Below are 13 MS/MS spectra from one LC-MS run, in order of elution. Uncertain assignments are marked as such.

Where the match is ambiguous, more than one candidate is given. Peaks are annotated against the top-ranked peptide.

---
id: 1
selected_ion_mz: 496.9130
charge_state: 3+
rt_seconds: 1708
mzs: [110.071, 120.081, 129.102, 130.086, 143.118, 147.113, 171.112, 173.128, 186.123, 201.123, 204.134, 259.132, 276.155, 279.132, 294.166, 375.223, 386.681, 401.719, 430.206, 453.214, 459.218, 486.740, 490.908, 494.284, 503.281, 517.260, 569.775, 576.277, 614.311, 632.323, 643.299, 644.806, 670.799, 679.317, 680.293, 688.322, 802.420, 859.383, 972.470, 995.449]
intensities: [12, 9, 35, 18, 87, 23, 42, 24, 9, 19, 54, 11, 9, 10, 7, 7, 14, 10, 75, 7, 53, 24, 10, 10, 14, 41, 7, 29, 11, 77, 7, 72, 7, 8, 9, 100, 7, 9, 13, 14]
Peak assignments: 147.113 y1 +K, 204.134 y2 +G, 517.260 y5 +PSE, 259.132 y5²⁺, 680.293 y6 +M[+31.9898], 995.449 y9 +PAF, 576.277 y10²⁺ +R, 644.806 y11²⁺ +H, 430.206 y11³⁺, 688.322 y12²⁺ +S, 459.218 y12³⁺, 201.123 b2 +LS, 494.284 b4 +HR, 972.470 b8, 486.740 b8²⁺, 643.299 b11²⁺ +PSE, 129.102 y1-H2O, 130.086 y1-NH3, 186.123 y2-H2O, 679.317 y12-H2O²⁺, 569.775 b10-H2O²⁺, 173.128 a2, 490.908 precursor-H2O³⁺, 294.166 internal HR, 110.071 imm(H), 120.081 imm(F)
Proposed peptide: LSHRPAFM[+31.9898]PSEGK
Probability: 90%
Other candidates: -
Mods: dioxidation on M8
Mass error: -1.3 ppm
Intensity explained: 69%
Bond coverage: 8 of 12
Protein: Alpha-actinin-3 (Actn3, O88990)

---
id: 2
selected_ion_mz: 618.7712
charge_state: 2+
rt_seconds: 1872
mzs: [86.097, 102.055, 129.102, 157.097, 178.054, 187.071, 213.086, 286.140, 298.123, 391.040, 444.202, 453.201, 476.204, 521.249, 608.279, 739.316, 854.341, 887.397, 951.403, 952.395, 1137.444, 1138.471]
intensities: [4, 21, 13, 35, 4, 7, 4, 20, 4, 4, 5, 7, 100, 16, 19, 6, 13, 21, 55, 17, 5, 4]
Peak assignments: 521.249 y4, 608.279 y5 +S, 739.316 y6 +M, 854.341 y7 +S[+27.9949], 951.403 y8 +P, 476.204 y8²⁺, 1137.444 y10 +GE, 157.097 b2 +VG, 286.140 b3 +E, 887.397 y8-CH4SO, 444.202 y8-CH4SO²⁺, 129.102 a2, 187.071 internal GE, 213.086 internal PS[+27.9949], 102.055 imm(E)
Proposed peptide: VGEPS[+27.9949]MSAM[+15.9949]QR
Probability: 90%
Other candidates: -
Mods: formylation on S5 and oxidation on M9
Mass error: +0.3 ppm
Intensity explained: 88%
Bond coverage: 7 of 10
Protein: Alpha-actinin-3 (Actn3, O88990)

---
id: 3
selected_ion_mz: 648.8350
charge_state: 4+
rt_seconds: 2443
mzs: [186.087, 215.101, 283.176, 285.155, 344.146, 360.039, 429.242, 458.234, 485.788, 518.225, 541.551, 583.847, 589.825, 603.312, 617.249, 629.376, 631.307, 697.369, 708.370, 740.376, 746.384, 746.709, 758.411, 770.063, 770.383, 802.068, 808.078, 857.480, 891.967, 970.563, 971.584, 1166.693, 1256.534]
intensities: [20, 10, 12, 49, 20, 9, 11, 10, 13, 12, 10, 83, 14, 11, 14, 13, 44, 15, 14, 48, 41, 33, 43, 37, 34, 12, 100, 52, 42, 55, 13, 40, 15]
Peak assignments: 629.376 y6, 758.411 y7 +E, 857.480 y8 +V, 429.242 y8²⁺, 970.563 y9 +L, 485.788 y9²⁺, 1166.693 y11 +PV, 583.847 y11²⁺, 891.967 y17²⁺, 746.384 y22³⁺, 770.063 y23³⁺ +A, 808.078 y24³⁺ +N, 285.155 b3 +AVN, 186.087 internal NA, 283.176 internal PGK
Proposed peptide: AVNAS[+27.9949]GPGKPSDTSEPVLVEARPGTK
Probability: 25%
Other candidates: AVNASGPGK[+27.9949]PSDTSEPVLVEARPGTK (5%)
Localization is not certain.

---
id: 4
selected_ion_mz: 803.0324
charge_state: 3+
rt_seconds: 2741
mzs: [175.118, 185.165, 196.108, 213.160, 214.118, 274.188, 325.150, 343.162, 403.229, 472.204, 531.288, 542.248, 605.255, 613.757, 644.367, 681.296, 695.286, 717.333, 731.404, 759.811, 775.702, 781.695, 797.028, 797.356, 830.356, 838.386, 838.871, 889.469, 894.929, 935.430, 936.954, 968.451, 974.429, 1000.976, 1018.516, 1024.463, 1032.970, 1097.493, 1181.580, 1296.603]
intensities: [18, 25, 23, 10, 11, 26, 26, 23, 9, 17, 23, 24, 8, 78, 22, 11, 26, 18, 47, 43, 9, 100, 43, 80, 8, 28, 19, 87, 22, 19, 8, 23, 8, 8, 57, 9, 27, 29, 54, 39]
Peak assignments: 175.118 y1 +R, 274.188 y2 +V, 403.229 y3 +E, 531.288 y4 +Q, 644.367 y5 +L, 731.404 y6 +S, 889.469 y8 +SA, 1018.516 y9 +E, 1181.580 y10 +Y, 1296.603 y11 +D, 717.333 y12²⁺ +H, 838.386 y14²⁺ +NQ, 894.929 y15²⁺ +L, 968.451 y16²⁺ +M[+15.9949], 1032.970 y17²⁺ +E, 1097.493 y18²⁺ +E, 214.118 b2 +[+27.9949]-GK, 343.162 b3 +E, 472.204 b4 +E, 974.429 b8, 613.757 b10²⁺ +HD, 695.286 b11²⁺ +Y, 759.811 b12²⁺ +E, 1024.463 y17-NH3²⁺, 196.108 b2-H2O, 325.150 b3-H2O, 781.695 precursor-CH4SO³⁺, 797.028 precursor-H2O³⁺, 797.356 precursor-NH3³⁺
Proposed peptide: [+27.9949]-GKEEM[+15.9949]LNQHDYESASLQEVR
Probability: 85%
Other candidates: -
Mods: formylation on the N-terminus and oxidation on M5
Mass error: -0.2 ppm
Intensity explained: 87%
Bond coverage: 16 of 19
Protein: Alpha-actinin-3 (Actn3, O88990)

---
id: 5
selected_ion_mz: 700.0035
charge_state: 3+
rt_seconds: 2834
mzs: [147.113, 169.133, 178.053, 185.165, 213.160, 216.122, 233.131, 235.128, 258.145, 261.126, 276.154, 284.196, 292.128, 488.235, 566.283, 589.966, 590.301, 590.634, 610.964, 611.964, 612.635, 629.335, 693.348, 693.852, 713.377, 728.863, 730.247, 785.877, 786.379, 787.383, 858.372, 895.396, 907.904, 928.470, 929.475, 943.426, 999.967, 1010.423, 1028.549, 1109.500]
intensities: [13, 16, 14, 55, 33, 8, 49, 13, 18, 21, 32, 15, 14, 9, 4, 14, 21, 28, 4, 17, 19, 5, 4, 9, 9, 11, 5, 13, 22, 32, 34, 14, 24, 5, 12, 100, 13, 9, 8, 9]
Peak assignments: 147.113 y1 +K, 276.154 y2 +E, 858.372 y13²⁺, 907.904 y14²⁺ +V, 943.426 y15²⁺ +A, 999.967 y16²⁺ +L, 213.160 b2 +VL, 284.196 b3 +A, 258.145 y2-H2O, 185.165 a2
Proposed peptide: VLAVNQENEKLM[+31.9898]EEYEK
Probability: 40%
Other candidates: -

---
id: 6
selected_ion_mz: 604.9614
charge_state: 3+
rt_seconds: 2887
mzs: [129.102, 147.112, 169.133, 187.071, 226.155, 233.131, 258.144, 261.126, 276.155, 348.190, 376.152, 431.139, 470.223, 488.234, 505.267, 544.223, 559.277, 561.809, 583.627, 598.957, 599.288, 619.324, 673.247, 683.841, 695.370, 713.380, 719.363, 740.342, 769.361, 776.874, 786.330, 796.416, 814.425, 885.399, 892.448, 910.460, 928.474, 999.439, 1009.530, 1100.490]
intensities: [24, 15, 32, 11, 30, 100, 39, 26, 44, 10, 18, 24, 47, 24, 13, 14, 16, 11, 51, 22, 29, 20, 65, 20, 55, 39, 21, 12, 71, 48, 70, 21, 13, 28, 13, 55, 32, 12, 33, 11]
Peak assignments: 147.112 y1 +K, 276.155 y2 +E, 470.223 y4 +PD[-18.0106], 695.370 y6 +PK, 348.190 y6²⁺, 796.416 y7 +T, 910.460 y8 +N, 1009.530 y9 +V, 505.267 y9²⁺, 561.809 y10²⁺ +I, 619.324 y11²⁺ +D, 683.841 y12²⁺ +E, 719.363 y13²⁺ +A, 776.874 y14²⁺ +D, 261.126 b2 +M[+15.9949]L, 376.152 b3 +D, 769.361 b14²⁺, 129.102 y1-H2O, 258.144 y2-H2O, 892.448 y8-H2O, 673.247 b6-H2O, 740.342 b7-CH4SO, 786.330 b7-H2O, 885.399 b8-H2O, 999.439 b9-H2O, 1100.490 b10-H2O, 233.131 a2, 583.627 precursor-CH4SO³⁺, 598.957 precursor-H2O³⁺, 599.288 precursor-NH3³⁺, 187.071 internal DA, 226.155 internal PK, 431.139 internal DAED
Proposed peptide: M[+15.9949]LDAEDIVNTPKPD[-18.0106]EK
Probability: 80%
Other candidates: M[+15.9949]LDAEDIVNT[-18.0106]PKPDEK (5%)
Localization is not certain.
Protein: Alpha-actinin-3 (Actn3, O88990)

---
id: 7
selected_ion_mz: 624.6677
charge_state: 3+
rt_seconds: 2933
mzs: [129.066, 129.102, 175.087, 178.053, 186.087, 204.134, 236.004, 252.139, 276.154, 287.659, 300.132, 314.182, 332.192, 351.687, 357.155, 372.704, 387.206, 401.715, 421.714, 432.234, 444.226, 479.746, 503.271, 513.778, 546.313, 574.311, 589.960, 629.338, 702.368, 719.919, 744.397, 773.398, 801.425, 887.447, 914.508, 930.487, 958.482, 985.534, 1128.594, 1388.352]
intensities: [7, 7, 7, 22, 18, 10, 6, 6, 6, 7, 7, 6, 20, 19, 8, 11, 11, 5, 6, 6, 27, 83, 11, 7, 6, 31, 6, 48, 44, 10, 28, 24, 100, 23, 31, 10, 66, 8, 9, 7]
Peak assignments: 204.134 y2 +GK, 332.192 y3 +Q, 744.397 y6 +PW[+15.9949]I, 372.704 y6²⁺, 801.425 y7 +G, 914.508 y8 +I, 985.534 y9 +A, 432.234 b3 +RQF, 503.271 b4 +A, 252.139 b4²⁺, 574.311 b5 +A, 287.659 b5²⁺, 702.368 b6 +Q, 351.687 b6²⁺, 773.398 b7 +A, 387.206 b7²⁺, 887.447 b8 +N, 444.226 b8²⁺, 958.482 b9 +A, 479.746 b9²⁺, 1128.594 b11 +IG, 129.102 y1-H2O, 314.182 y3-H2O, 546.313 a5, 930.487 a9, 186.087 internal AN, 300.132 internal PW[+15.9949], 357.155 internal GPW[+15.9949]
Proposed peptide: RQFAAQANAIGPW[+15.9949]IQGK
Probability: 65%
Other candidates: RQFAAQANAIGP[+15.9949]WIQGK (5%)
Localization is not certain.

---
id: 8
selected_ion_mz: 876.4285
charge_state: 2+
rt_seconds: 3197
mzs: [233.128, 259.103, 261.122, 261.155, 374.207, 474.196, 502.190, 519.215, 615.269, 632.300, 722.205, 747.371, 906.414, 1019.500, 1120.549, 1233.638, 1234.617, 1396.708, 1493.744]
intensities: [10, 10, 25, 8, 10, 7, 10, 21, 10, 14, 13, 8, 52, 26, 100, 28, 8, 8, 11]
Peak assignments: 261.155 y2 +NK, 906.414 y8, 1019.500 y9 +L, 1120.549 y10 +T, 1233.638 y11 +I, 1396.708 y12 +Y, 1493.744 y13 +P, 747.371 y13²⁺, 259.103 b3 +SGN, 519.215 b5 +PY, 632.300 b6 +I, 502.190 b5-NH3, 615.269 b6-NH3, 233.128 internal PY-CO, 261.122 internal PY, 374.207 internal PYI
Proposed peptide: SGNPYITLSSQDIN[+0.9840]NK
Probability: 55%
Other candidates: SGNPYITLSSQ[+0.9840]DINNK (30%)
Localization is not certain.

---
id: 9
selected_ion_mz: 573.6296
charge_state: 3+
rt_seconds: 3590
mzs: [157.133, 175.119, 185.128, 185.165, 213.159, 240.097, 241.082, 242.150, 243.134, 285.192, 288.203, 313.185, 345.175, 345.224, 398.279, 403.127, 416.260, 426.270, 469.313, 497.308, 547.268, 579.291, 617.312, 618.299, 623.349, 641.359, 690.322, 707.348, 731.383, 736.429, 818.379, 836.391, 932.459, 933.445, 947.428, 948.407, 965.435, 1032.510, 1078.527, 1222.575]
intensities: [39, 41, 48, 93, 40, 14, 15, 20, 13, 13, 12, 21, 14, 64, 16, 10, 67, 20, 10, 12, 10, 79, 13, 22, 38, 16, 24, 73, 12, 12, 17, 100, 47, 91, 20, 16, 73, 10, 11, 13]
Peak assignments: 175.119 y1 +R, 288.203 y2 +L, 345.224 y3 +G, 416.260 y4 +A, 579.291 y5 +M[+31.9898], 707.348 y6 +Q, 836.391 y7 +E, 965.435 y8 +E, 1078.527 y9 +L, 1222.575 y11 +GS, 185.128 b2 +LA, 313.185 b4 +AG, 426.270 b5 +L, 497.308 b6 +A, 641.359 b8 +GS, 690.322 y6-NH3, 818.379 y7-H2O, 947.428 y8-H2O, 948.407 y8-NH3, 623.349 b8-H2O, 736.429 b9-H2O, 157.133 a2, 285.192 a4, 398.279 a5, 469.313 a6, 242.150 internal AGL, 243.134 internal LE
Proposed peptide: LAAGLAGSLEEQM[+31.9898]AGLR
Probability: 90%
Other candidates: -
Mods: dioxidation on M13
Mass error: +0.1 ppm
Intensity explained: 70%
Bond coverage: 13 of 16
Protein: Alpha-actinin-3 (Actn3, O88990)

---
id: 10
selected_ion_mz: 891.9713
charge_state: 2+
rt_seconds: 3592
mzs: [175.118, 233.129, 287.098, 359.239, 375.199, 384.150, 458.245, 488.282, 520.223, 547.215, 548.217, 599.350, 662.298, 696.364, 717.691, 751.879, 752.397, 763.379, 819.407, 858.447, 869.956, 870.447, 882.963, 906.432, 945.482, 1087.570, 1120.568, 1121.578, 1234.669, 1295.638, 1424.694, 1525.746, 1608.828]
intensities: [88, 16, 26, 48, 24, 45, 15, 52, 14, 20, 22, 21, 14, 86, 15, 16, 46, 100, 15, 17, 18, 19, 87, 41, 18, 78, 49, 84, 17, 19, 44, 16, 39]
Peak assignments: 175.118 y1 +R, 359.239 y3 +LA, 488.282 y4 +E, 1087.570 y9, 696.364 b6, 1424.694 b12, 1608.828 b14 +LA, 1525.746 y13-NH3, 763.379 y13-NH3²⁺, 882.963 precursor-H2O²⁺
Proposed peptide: [+27.9949]-LVPSRDQTLQEELAR
Probability: 25%
Other candidates: LVPS[+27.9949]RDQTLQEELAR (5%)
Localization is not certain.

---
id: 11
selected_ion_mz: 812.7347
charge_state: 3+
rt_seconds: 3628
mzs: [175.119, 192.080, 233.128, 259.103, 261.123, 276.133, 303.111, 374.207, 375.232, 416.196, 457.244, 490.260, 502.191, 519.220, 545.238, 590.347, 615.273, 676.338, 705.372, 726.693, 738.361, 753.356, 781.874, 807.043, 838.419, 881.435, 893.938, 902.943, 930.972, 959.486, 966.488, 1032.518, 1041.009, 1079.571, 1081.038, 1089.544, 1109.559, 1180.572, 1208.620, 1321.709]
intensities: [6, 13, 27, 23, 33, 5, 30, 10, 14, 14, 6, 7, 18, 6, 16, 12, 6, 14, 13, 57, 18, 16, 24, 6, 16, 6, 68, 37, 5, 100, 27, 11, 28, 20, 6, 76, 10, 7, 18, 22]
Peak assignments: 175.119 y1 +R, 375.232 y3 +TV, 490.260 y4 +D, 676.338 y5 +W, 1032.518 y8 +NNK, 738.361 y12²⁺, 781.874 y13²⁺ +S, 838.419 y14²⁺ +L, 902.943 y15²⁺ +T[+27.9949], 959.486 y16²⁺ +I, 1041.009 y17²⁺ +Y, 1089.544 y18²⁺ +P, 726.693 y18³⁺, 259.103 b3 +SGN, 519.220 b5 +PY, 893.938 y15-H2O²⁺, 1081.038 y18-NH3²⁺, 502.191 b5-NH3, 615.273 b6-NH3, 807.043 precursor-NH3³⁺, 233.128 internal PY-CO, 261.123 internal PY, 374.207 internal PYI
Proposed peptide: SGNPYIT[+27.9949]LSSQDINNKWDTVR
Probability: 90%
Other candidates: -
Mods: formylation on T7
Mass error: +4.3 ppm
Intensity explained: 72%
Bond coverage: 12 of 20
Protein: Alpha-actinin-3 (Actn3, O88990)

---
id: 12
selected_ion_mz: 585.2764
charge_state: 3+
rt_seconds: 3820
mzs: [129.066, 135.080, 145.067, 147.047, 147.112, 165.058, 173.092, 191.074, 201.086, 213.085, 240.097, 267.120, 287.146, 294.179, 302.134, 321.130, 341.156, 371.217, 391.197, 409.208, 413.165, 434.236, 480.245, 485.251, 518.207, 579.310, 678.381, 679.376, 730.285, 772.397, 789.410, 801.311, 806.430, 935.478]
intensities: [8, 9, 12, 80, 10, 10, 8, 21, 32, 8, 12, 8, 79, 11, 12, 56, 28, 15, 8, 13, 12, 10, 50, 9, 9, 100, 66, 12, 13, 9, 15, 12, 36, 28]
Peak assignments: 147.112 y1 +K, 294.179 y2 +F, 409.208 y3 +S[+27.9949], 480.245 y4 +A, 579.310 y5 +V, 678.381 y6 +V, 806.430 y7 +Q, 935.478 y8 +E, 302.134 b3 +ETA, 391.197 y3-H2O, 789.410 y7-NH3, 213.085 b2-H2O, 413.165 b4-H2O, 730.285 b7-H2O, 801.311 b8-H2O, 173.092 internal TA, 201.086 internal AE
Proposed peptide: ETAETDTAEQVVAS[+27.9949]FK
Probability: 90%
Other candidates: -
Mods: formylation on S14
Mass error: +1.1 ppm
Intensity explained: 53%
Bond coverage: 9 of 15
Protein: Alpha-actinin-3 (Actn3, O88990)

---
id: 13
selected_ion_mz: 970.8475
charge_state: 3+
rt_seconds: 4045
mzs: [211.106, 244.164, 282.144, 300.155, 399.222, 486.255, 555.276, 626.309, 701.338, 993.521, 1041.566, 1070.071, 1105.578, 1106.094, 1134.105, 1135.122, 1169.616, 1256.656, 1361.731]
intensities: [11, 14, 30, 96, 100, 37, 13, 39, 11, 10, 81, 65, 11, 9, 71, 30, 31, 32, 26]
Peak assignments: 244.164 y2 +PK, 1361.731 y12, 1041.566 y19²⁺, 1070.071 y20²⁺ +G, 1105.578 y21²⁺ +A, 1134.105 y22²⁺ +G, 1169.616 y23²⁺ +A, 1256.656 y25²⁺ +SS, 300.155 b3 +[+27.9949]-VTA, 399.222 b4 +V, 486.255 b5 +S, 701.338 b8 +SAG, 211.106 b2-H2O, 282.144 b3-H2O, 555.276 b6-H2O, 626.309 b7-H2O
Proposed peptide: [+27.9949]-VTAVSSAGAGPPAVLDQPVHIQEITEAPK
Probability: 40%
Other candidates: -

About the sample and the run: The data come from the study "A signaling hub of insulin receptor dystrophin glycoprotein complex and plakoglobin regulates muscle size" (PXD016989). Derived from Mus musculus. The sample: extract: anion exchange (Resource Q) protein complex fraction, SDS-PAGE lane in-gel digest. Digestion protease: trypsin. The fragmentation method was HCD, and the measurements were made on Q Exactive.